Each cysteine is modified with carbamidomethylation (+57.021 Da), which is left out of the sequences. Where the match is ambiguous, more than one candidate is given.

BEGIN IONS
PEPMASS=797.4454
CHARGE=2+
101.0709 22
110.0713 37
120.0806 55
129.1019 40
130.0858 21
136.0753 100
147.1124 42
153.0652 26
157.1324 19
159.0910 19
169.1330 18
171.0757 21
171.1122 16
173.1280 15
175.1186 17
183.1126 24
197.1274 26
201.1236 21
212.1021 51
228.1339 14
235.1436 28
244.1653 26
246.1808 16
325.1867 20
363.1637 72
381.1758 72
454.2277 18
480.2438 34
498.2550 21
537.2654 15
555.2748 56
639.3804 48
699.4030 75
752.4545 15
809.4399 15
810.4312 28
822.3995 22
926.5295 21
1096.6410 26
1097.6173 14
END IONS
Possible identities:
1) (-17.03)-QVSTVGLVQPNLEVK (prob. 90%)
Share of listed intensity explained: 44%
Cleavages seen: 6 of 14
Measured neutral mass: 1592.876 Da
Stretches of unproven order: Q1-V5, V8-Q9, P10-E13
Ions assigned: y6 at 699.4030, b4-H2O at 381.1758, b6 at 555.2748, y1 at 147.1124, y1-H2O at 129.1019, b5-H2O at 480.2438, y7-NH3 at 810.4312, y10 at 1096.6410, a2 at 183.1126, immonium Q at 101.0709, y8 at 926.5295, y1-NH3 at 130.0858, b5 at 498.2550, int VQP at 325.1867, int PNLE at 454.2277, y2 at 246.1808, b6-H2O at 537.2654

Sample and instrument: Proteins were digested with trypsin. The spectra were recorded on Q Exactive. The peak lists were processed by MaxQuant, which moves fragments of known charge to their 1+ m/z.